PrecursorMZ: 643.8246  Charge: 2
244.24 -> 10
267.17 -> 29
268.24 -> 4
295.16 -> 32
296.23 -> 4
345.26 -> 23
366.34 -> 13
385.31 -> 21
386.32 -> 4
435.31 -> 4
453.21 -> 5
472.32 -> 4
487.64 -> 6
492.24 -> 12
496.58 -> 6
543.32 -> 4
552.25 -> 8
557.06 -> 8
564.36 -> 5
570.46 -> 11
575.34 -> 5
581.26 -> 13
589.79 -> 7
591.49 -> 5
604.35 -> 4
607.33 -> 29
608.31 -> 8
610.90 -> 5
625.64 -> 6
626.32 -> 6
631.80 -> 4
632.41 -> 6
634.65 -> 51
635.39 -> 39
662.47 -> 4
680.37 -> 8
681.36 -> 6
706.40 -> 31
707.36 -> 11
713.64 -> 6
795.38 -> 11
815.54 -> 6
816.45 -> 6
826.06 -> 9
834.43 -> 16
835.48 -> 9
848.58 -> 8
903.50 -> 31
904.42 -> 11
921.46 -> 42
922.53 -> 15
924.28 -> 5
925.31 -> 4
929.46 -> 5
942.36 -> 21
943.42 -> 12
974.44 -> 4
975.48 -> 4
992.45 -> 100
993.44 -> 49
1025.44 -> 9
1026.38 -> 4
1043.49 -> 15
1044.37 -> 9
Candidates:
* FFASQVDFTPK (0.99)
Monoisotopic mass: 1285.6343 Da | Mass error: +0.3 ppm | Bonds covered: 9 of 10 | Measured neutral mass: 1285.635 Da
Fragment assignments: y2 at 244.24; a2 at 267.17; b2 at 295.16; y3 at 345.26; b3 at 366.34; b4-H2O at 435.31; b4 at 453.21; y4 at 492.24; b5-NH3 at 564.36; y10 2+ at 570.46; b5 at 581.26; y5 at 607.33; y5 M+1 at 608.31; precursor-H2O 2+ at 634.65; b6-H2O at 662.47; b6 at 680.37; y6 at 706.40; y6 M+1 at 707.36; b7 at 795.38; y7-H2O at 816.45; y7 at 834.43; y7 M+1 at 835.48; y8 at 921.46; y8 M+1 at 922.53; b8 at 942.36; b8 M+1 at 943.42; y9-H2O at 974.44; y9-NH3 at 975.48; y9 at 992.45; y9 M+1 at 993.44; b9-H2O at 1025.44; b9 at 1043.49; b9 M+1 at 1044.37

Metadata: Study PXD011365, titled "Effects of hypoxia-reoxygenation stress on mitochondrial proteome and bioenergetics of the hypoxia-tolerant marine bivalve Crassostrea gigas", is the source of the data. Taxon: Magallana gigas. Experimental condition: material: gill mitochondria; extract: phosphoprotein-enriched mitochondrial proteins. The enzyme used for digestion was trypsin. Fragment tolerance: 0.5 m/z.